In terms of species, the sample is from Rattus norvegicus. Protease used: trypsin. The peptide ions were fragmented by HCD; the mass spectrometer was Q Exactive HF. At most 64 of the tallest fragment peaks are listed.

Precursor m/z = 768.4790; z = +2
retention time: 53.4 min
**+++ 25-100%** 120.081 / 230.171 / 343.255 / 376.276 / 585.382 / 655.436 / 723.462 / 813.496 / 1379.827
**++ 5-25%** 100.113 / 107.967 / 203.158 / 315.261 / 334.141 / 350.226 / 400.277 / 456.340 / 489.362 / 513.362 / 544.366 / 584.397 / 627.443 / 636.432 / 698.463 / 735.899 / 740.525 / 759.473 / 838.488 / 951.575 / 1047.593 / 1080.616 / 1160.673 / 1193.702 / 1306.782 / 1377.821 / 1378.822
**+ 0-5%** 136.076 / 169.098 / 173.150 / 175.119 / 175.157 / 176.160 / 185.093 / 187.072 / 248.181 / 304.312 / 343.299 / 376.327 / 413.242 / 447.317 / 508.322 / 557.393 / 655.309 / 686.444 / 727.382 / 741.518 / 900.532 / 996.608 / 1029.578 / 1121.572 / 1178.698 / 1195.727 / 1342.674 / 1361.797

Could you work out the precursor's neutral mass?
First m/z − 1.00728, then × 2: 1534.943 Da.

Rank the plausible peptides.
(+229.16)-LLELDSFLK(+229.16) - 0.99

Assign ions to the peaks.
120.081 F immonium
230.171 tag ion
315.261 a1+
343.255 b1+
376.276 y1+
456.340 b2+
489.362 y2+
557.393 a3+
585.382 b3+
636.432 y3+
698.463 b4+
723.462 y4+
759.473 precursor-H2O++
813.496 b5+
838.488 y5+
900.532 b6+
951.575 y6+
1029.578 b7-H2O+
1047.593 b7+
1080.616 y7+
1160.673 b8+
1193.702 y8+

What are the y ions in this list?
y1, y2, y3, y4, y5, y6, y7 and y8.

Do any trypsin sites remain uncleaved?
No site was missed.

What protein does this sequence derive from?
Proteasome activator complex subunit 3 (Psme3, F7EVD4), residues 72 to 80 (other genes whose proteins hold it: 1).

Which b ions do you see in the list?
b1, b2, b3, b4, b5, b6, b7 and b8.